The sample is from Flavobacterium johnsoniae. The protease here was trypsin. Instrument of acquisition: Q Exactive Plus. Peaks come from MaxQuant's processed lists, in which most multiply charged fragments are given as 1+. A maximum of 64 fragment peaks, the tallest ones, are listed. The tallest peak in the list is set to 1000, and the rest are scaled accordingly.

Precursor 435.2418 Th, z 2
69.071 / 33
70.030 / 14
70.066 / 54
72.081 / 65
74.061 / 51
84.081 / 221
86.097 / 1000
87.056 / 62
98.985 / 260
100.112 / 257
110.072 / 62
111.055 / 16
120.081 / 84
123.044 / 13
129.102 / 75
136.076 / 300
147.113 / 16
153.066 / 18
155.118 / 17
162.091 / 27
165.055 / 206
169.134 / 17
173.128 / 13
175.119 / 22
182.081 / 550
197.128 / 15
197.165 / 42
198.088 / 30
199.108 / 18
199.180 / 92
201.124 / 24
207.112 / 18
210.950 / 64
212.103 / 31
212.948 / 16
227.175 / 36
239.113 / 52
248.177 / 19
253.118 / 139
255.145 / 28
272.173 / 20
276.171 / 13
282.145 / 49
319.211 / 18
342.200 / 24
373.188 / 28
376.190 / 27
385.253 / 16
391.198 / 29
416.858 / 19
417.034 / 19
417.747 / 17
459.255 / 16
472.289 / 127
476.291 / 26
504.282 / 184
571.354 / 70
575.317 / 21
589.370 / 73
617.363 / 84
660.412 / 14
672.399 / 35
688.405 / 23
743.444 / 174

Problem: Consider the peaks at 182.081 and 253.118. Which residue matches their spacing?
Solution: Observed difference: 71.037. Matching residue: alanine (A). Residue mass: 71.037.

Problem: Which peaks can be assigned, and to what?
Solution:
| m/z | ion |
|---|---|
| 182.081 | y1 |
| 253.118 | y2 |
| 276.171 | b2 |
| 391.198 | b3 |
| 504.282 | b4 |
| 617.363 | b5 |
| 688.405 | b6 |
| 373.188 | b3-H2O |
| 248.177 | a2 |
| 589.370 | a5 |
| 660.412 | a6 |
| 199.180 | int II-CO |
| 227.175 | int II |
| 342.200 | int DII |
| 376.190 | int FDI |
| 84.081 | imm(K-NH3) |
| 86.097 | imm(L/I) |
| 120.081 | imm(F) |
| 136.076 | imm(Y) |

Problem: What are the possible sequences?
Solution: KFDIIAY - 95%

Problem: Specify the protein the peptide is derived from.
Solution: chitinase (SAMN05444388_102313, A0A1M5IZ07), residues 26 to 32; it is shared, with other genes numbering 1.

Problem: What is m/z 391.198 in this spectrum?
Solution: The m/z 391.198 peak is b3, meaning the first 3 residues (KFD), charge 1+.

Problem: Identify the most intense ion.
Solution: Peak m/z 86.097 -> imm(L/I): the immonium ion of leucine or isoleucine.

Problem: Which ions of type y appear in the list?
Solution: y1 and y2.